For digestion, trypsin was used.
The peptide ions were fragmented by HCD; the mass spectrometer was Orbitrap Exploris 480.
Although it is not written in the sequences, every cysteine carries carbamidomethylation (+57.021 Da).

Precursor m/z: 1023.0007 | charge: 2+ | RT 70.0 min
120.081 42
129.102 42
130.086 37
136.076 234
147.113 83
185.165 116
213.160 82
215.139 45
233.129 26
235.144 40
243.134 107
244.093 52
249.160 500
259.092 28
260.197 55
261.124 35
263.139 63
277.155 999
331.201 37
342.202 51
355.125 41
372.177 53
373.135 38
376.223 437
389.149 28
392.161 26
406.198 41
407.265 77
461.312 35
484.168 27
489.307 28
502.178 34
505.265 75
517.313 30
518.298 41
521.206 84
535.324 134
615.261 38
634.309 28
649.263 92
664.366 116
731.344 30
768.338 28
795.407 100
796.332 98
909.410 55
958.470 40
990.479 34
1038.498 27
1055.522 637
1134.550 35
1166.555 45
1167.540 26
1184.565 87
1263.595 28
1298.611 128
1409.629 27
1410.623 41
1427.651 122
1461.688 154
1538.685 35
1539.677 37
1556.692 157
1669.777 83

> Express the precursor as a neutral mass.
It is 2043.987 Da, since (m/z − 1.00728) × 2 gives that value.

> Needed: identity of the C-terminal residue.
Lysine, i.e. K.

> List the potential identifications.
LYVIEENEPYMEQFIK
Match probability: 99%

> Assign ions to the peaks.
120.081 [Imm-F], 129.102 [y1-H2O], 130.086 [y1-NH3], 136.076 [Imm-Y], 147.113 [y1], 185.165 [internal-VI-CO], 213.160 [internal-VI], 215.139 [internal-IE-CO], 233.129 [internal-PY-CO], 235.144 [internal-YV-CO], 243.134 [internal-IE], 244.093 [internal-EN], 249.160 [a2], 259.092 [internal-EE], 260.197 [y2], 261.124 [internal-PY], 263.139 [internal-YV], 277.155 [b2], 342.202 [internal-VIE], 355.125 [internal-EEN-H2O], 372.177 [internal-IEE], 373.135 [internal-EEN], 376.223 [b3], 389.149 [internal-MEQ], 392.161 [internal-PYM], 407.265 [y3], 461.312 [a4], 489.307 [b4], 502.178 [internal-EENE], 505.265 [internal-YVIE], 517.313 [y4-H2O], 518.298 [y4-NH3], 521.206 [internal-EPYM], 535.324 [y4], 649.263 [internal-PYMEQ], 664.366 [y5], 795.407 [y6], 796.332 [internal-PYMEQF], 958.470 [y7], 990.479 [b8], 1038.498 [y8-NH3], 1055.522 [y8], 1166.555 [y9-H2O], 1167.540 [y9-NH3], 1184.565 [y9], 1298.611 [y10], 1409.629 [y11-H2O], 1410.623 [y11-NH3], 1427.651 [y11], 1538.685 [y12-H2O], 1539.677 [y12-NH3], 1556.692 [y12], 1669.777 [y13]

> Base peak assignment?
At m/z 277.155: b2, corresponding to the first 2 residues (LY), charge 1+.